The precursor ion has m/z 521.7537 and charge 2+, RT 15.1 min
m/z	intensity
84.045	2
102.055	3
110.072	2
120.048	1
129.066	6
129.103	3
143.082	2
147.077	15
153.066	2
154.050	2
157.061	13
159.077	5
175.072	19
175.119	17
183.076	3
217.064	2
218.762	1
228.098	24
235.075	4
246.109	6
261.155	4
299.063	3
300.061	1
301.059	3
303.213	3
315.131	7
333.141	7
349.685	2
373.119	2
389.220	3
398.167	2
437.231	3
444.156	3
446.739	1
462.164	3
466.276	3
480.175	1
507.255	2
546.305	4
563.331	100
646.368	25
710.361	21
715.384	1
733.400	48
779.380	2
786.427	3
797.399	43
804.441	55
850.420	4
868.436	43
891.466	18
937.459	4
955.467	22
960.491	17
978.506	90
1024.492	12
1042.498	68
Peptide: SSASM(ox)PYKR
Probability: 0.99
Modifications: oxidation on M5; Chemical formula: C43H71N13O15S; Calculated mass: 1041.4913 Da; Error: +1.5 ppm; Explained intensity: 77%; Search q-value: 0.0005; Protein match: E3 ubiquitin-protein ligase UBR5 (UBR5, O95071); Neutral mass: 1041.493 Da
Fragment ions: 563.331 y4, 1042.498 p, 804.441 y7-CH4SO, 733.400 y6-CH4SO, 868.436 y7, 797.399 y6, 646.368 y5-CH4SO, 228.098 b3-H2O, 955.467 y8, 710.361 y5, 175.072 b2, 891.466 y8-CH4SO, 175.119 y1, 147.077 a2, 157.061 b2-H2O, 333.141 b4, 315.131 b4-H2O, 246.109 b3, 159.077 SA internal, 235.075 SM(ox) internal, 850.420 y7-H2O, 937.459 y8-H2O, 546.305 y4-NH3, 303.213 y2, 466.276 y3, 389.220 PYK internal, 462.164 b5-H2O, 217.064 SM(ox)-H2O internal, 779.380 y6-H2O, 480.175 b5

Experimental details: The sample material stems from Homo sapiens. The sample: extract: MHC class I immunoprecipitated peptides. Take into account that no protease digestion was applied to these peptides. Run on orbitrap.